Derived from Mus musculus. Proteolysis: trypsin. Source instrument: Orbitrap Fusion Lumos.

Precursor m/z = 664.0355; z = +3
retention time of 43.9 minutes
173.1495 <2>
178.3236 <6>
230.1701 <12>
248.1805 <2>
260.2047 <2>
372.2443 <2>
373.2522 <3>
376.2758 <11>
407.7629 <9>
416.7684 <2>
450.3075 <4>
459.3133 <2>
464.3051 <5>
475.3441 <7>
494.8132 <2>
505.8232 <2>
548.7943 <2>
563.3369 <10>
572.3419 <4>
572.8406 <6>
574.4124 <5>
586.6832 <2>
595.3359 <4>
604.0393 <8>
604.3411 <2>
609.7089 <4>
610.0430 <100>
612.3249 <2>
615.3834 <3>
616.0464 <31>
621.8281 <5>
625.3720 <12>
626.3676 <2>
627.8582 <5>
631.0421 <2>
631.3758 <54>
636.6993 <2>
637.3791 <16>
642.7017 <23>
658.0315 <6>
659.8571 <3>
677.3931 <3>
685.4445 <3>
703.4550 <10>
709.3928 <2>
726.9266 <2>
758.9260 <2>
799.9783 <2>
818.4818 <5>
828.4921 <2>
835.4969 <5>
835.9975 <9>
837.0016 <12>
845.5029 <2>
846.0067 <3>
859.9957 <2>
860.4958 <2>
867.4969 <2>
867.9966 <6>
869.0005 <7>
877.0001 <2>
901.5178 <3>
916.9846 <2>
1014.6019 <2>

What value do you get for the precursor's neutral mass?
That works out to 1989.085 Da: (m/z − 1.00728) × 3.

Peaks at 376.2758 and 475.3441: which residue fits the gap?
Gap 99.0683: valine (V), residue mass 99.0684.

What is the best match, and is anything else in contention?
(tmt)-GTK(tmt)S(ph)LM(ox)DEVVK(tmt) (95%)

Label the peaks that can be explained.
p-H3PO4+++	631.3758
p-CH4SO+++	642.7017
tag ion	230.1701
y1	376.2758
y4	703.4550
b4-H3PO4++	407.7629
y2	475.3441
p-H2O+++	658.0315
y3	574.4124
y5	818.4818
b5-H3PO4++	464.3051
b7-H3PO4++	595.3359
b8-H3PO4++	659.8571
y4-H2O	685.4445
b3++	373.2522
y6-CH4SO	901.5178
y7-CH4SO	1014.6019
b10-H3PO4++	758.9260
b9-H3PO4++	709.3928